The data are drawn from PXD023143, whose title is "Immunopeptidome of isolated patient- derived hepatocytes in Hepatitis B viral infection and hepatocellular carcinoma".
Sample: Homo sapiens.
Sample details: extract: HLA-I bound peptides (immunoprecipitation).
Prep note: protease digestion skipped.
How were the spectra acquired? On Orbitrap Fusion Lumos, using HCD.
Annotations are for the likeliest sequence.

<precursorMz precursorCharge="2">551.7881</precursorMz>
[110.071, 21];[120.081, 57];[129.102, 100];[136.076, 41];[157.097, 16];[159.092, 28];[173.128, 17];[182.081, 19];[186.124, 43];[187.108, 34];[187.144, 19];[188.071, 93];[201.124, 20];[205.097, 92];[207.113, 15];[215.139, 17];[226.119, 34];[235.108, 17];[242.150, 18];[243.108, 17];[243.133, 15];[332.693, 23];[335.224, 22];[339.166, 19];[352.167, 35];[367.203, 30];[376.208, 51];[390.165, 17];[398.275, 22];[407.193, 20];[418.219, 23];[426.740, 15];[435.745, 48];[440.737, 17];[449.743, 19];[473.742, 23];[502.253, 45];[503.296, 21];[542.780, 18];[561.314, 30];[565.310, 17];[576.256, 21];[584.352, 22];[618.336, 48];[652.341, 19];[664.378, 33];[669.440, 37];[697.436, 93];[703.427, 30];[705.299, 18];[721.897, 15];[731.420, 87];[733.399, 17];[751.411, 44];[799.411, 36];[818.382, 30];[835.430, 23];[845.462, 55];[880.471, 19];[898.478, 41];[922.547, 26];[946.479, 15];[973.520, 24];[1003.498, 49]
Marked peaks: y(1) +W = 205.10 | y(2) +F = 352.17 | y(4) +HS = 576.26 | y(5) +E = 705.30 | y(6) +I = 818.38 | y(7) +K = 946.48 | y(7)^2 = 473.74 | y(8) +G = 1003.50 | y(8)^2 = 502.25 | b(2) +VG = 157.10 | b(4) +KI = 398.28 | b(6) +EH = 664.38 | b(6)^2 = 332.69 | b(7) +S = 751.41 | b(7)^2 = 376.21 | b(8) +F = 898.48 | b(8)^2 = 449.74 | b(7)-H2O = 733.40 | b(7)-H2O^2 = 367.20 | b(8)-H2O = 880.47 | b(8)-H2O^2 = 440.74 | a(2) = 129.10 | precursor-H2O^2 = 542.78 | int. GK = 186.12 | int. SF-CO = 207.11 | int. SF = 235.11 | int. IE = 243.13 | imm. H = 110.07 | imm. F = 120.08 | imm. W = 159.09
Peptide: VGKIEHSFW
P(correct): 0.99
Mods: none; Monoisotopic mass: 1101.5607 Da; Bonds covered: 8 of 8; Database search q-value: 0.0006; From protein: DNA damage-binding protein 1 (DDB1, Q16531); Location: 1065-1073; Precursor neutral mass: 1101.562 Da; Residues the ladder does not order: none
Looks chimeric with: LTVRNLPQY (2+, m/z 552.31): y(1) = 182.08 | b(2) = 215.14 | y(3) = 407.19 | b(5) = 584.35 | b(6) = 697.44 | b(8) = 922.55